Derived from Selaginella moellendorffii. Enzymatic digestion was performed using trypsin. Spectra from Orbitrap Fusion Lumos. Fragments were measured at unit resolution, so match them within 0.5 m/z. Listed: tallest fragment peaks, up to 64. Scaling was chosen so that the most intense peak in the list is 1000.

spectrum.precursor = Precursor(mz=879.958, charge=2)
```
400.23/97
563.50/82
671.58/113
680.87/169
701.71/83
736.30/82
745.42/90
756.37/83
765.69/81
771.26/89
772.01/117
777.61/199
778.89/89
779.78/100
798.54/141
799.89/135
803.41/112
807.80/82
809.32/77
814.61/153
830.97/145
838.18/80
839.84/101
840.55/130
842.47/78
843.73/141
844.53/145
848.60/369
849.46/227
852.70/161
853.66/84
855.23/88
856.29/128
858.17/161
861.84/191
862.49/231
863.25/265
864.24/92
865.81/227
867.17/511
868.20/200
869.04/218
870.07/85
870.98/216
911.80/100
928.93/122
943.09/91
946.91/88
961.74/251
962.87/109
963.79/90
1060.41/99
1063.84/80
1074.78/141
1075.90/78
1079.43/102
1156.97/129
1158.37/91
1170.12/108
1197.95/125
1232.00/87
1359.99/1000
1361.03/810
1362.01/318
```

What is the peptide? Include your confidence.
  AEAQPSTLLADVMSGLR (0.99)

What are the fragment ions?
y_5 at 563.50; y_7 at 777.61; y_8 at 848.60; y_9 at 961.74; y_10 at 1074.78; y_13 at 1359.99; b_4 at 400.23; b_8 at 798.54; b_9 at 911.80; p-H2O²⁺ at 870.98; y_8 iso1 at 849.46; y_9 iso1 at 962.87; y_10 iso1 at 1075.90; y_13 iso1 at 1361.03

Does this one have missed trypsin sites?
It has none.

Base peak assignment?
mz=1359.99; ion=y_13; description=the last 13 residues (PSTLLADVMSGLR), charge 1+

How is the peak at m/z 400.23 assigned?
The signal at m/z 400.23 is annotated b_4: the first 4 residues (AEAQ), charge 1+.

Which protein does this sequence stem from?
CBS domain-containing protein (SELMODRAFT_37087, D8QT21), residues 31 to 47.